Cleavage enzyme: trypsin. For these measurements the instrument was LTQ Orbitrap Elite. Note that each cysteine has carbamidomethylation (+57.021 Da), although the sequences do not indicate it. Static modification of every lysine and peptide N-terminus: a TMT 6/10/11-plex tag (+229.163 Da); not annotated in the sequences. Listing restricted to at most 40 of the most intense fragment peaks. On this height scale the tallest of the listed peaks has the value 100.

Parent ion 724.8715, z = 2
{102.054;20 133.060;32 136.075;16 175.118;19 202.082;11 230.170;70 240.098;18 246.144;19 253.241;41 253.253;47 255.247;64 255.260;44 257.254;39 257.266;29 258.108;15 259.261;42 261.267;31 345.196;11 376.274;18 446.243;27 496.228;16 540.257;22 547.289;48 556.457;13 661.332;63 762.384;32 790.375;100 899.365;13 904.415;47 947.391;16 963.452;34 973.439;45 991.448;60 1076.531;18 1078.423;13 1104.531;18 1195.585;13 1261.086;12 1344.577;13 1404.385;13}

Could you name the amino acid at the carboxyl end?
N = asparagine.

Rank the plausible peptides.
  DTTNENSLVLN - 0.99

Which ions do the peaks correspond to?
* 102.054 = immonium E
* 133.060 = y1+
* 230.170 = cleaved tag
* 246.144 = y2+
* 345.196 = b1+
* 446.243 = b2+
* 547.289 = b3+
* 661.332 = b4+
* 762.384 = a5+
* 790.375 = b5+
* 904.415 = b6+
* 963.452 = a7+
* 973.439 = b7-H2O+
* 991.448 = b7+
* 1076.531 = a8+
* 1104.531 = b8+

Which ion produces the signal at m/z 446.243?
The signal at m/z 446.243 is annotated b2+: the first 2 residues (DT), charge 1+.